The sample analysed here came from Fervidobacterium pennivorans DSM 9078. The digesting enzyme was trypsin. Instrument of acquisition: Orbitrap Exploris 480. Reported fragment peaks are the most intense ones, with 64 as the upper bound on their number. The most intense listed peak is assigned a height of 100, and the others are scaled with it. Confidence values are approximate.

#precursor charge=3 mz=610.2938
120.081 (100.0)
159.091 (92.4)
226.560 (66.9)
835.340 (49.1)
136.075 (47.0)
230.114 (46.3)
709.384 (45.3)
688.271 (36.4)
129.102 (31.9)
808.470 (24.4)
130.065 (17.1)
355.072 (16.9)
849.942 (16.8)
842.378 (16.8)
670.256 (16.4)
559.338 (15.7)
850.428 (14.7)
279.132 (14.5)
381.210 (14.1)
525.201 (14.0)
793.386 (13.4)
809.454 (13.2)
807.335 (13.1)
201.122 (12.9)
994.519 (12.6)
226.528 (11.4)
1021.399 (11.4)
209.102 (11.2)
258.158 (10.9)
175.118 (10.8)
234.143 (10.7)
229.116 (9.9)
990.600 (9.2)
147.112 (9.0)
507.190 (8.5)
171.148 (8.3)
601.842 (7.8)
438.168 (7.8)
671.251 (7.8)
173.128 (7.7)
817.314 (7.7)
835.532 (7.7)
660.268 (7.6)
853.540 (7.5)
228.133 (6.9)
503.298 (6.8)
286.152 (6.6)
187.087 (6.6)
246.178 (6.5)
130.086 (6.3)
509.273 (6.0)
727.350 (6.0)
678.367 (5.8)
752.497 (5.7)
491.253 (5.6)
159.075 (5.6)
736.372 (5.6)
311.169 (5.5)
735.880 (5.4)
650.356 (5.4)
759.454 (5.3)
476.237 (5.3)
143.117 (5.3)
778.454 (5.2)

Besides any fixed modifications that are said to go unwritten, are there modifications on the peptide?
No reportable modification.

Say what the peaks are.
m/z 147.11: y1 +K
m/z 234.14: y2 +S
m/z 381.21: y3 +F
m/z 509.27: y4 +Q
m/z 709.38: y6 +VT
m/z 994.52: y8 +WV
m/z 209.10: b2 +HA
m/z 438.17: b4 +ND
m/z 525.20: b5 +S
m/z 688.27: b6 +Y
m/z 835.34: b7 +F
m/z 1021.40: b8 +W
m/z 129.10: y1-H2O
m/z 130.09: y1-NH3
m/z 491.25: y4-H2O
m/z 507.19: b5-H2O
m/z 670.26: b6-H2O
m/z 817.31: b7-H2O
m/z 660.27: a6
m/z 807.34: a7
m/z 173.13: internal-VT-CO
m/z 201.12: internal-VT
m/z 230.11: internal-TQ
m/z 258.16: internal-WV-CO
m/z 286.15: internal-WV
m/z 120.08: imm F
m/z 136.08: imm Y
m/z 159.09: imm W

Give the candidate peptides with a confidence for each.
1) HANDSYFWVVTQFSK 0.99

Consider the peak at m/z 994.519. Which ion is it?
m/z 994.519 is y8: the last 8 residues (WVVTQFSK), charge 1+.

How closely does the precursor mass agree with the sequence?
Expected m/z 610.2933; deviation +0.8 ppm.

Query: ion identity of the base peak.
The ion imm F gives the peak at m/z 120.081; it corresponds to the immonium ion of phenylalanine.

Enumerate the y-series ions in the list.
y1, y2, y3, y4, y6 and y8.